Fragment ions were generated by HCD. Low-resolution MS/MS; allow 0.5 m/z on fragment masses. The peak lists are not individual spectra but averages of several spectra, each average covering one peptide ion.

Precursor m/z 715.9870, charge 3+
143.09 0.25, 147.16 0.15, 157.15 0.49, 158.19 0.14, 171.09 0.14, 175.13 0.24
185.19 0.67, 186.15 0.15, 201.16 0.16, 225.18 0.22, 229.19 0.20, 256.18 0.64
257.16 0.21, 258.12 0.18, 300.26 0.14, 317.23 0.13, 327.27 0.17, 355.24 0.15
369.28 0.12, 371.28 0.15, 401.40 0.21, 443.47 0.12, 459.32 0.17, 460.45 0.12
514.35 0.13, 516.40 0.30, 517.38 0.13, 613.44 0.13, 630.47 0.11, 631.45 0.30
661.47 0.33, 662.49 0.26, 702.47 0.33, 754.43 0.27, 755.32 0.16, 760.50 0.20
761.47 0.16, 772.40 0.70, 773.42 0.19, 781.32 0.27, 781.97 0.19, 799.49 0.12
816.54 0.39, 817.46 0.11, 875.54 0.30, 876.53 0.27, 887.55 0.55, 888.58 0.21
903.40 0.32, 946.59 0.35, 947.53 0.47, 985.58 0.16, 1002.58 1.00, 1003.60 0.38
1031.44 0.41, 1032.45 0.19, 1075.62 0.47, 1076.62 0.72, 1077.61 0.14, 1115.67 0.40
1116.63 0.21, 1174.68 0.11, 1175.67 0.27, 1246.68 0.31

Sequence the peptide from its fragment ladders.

The uncharged mass of the precursor at m/z 715.9870 (3+) is 2144.939 Da.

y series from the C-terminal end, starting value H2O + H+ (19.018):
y1 175.13: +156.11 = R
y3 401.40: +226.27 = possibly E + P, or L/I + L/I (order not shown)
y4 516.40: +115.00 = D
y5 631.45: +115.05 = D
y6 702.47: +71.02 = A
y7 816.54: +114.07 = N
y8 887.55: +71.01 = A
y9 1002.58: +115.03 = D
y10 1115.67: +113.09 = L/I
Difference between MH+ and the last y ion: 1030.28 = a gap, left open

Starting from a proton (1.007), the b series reads from the N-terminus:
b2 225.18: +224.17 = possibly H + S (order not shown)
b 514.35: +289.17 = possibly C + W (order not shown)
b 772.40: +258.05 = tentatively E + E
b 903.40: +131.00 = M
b 1031.44: +128.04 = K/Q

Reading, N- to C-terminus: {224.17}{289.17}{258.05}M(K/Q)LDANADD{226.27}R (unresolved stretches are given as masses). L = Leu or Ile.

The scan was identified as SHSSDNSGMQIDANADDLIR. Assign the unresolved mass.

224.17 = SH (calculated 224.091)
289.17 = SSD (calculated 289.091)
258.05 = NSG (calculated 258.096)
226.27 = LI (calculated 226.168)
Peptide mass: 2144.939 Da (calculated).

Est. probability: 99%
Fragment matches: {"175.13": "y1", "225.18": "b2", "371.28": "a4", "401.40": "y3", "514.35": "b5", "516.40": "y4", "517.38": "y4 isotope", "613.44": "y5-H2O or y11-H2O²⁺", "630.47": "b12²⁺", "631.45": "y5", "702.47": "y6", "754.43": "b8-H2O", "772.40": "b8", "773.42": "b8 isotope", "799.49": "y7-NH3", "816.54": "y7", "817.46": "y7 isotope", "887.55": "y8", "888.58": "y8 isotope", "903.40": "b9", "985.58": "y9-NH3", "1002.58": "y9", "1003.60": "y9 isotope", "1031.44": "b10", "1032.45": "b10 isotope", "1115.67": "y10", "1116.63": "y10 isotope"}